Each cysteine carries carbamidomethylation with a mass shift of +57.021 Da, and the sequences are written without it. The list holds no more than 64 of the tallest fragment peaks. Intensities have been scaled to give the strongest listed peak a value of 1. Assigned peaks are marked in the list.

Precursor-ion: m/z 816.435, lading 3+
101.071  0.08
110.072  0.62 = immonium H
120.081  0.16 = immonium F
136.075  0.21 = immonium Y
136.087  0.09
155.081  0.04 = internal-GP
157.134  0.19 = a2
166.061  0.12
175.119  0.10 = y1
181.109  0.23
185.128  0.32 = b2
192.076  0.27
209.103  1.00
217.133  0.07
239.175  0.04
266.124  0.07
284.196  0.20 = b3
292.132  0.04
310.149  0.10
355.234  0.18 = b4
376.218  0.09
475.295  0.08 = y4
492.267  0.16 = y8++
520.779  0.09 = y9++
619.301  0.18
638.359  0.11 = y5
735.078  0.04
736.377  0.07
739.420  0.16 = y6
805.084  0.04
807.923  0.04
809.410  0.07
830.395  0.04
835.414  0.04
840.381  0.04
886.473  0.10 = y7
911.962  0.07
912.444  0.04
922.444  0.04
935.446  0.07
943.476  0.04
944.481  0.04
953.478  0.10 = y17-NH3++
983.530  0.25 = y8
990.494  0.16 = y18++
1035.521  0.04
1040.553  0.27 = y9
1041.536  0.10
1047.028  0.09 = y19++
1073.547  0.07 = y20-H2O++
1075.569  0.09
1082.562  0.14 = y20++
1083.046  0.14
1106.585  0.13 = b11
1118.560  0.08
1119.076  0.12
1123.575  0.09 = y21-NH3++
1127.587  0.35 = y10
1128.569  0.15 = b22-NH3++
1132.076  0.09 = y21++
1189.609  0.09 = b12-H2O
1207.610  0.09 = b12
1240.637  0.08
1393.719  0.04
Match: ALVAIGTHDLDTLSGPFTYTAKR, confident, 99%
Elemental formula: C110H175N29O34; Theoretical neutral mass: 2446.2856 Da; Intensity explained: 56%; Protein: Phenylalanine--tRNA ligase beta subunit (FARSB, Q9NSD9); Protein's organism: Homo sapiens; Neutral mass: 2446.283 Da; Stretches of unproven order: A1-L2, G6-D11, T20-K22

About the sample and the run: Source species: Homo sapiens. Conditions of this sample: material: cultured cells; method: SILAC triplex (light, medium, heavy), Q Exactive HCD DDA; mixed cell types: embryonic stem cells, embryonic stem cell-derived MSC, bone marrow-derived MSC; extract: nuclear protein fraction; fraction: 9. The proteins underwent trypsin digestion. Note that fragmentation was by HCD.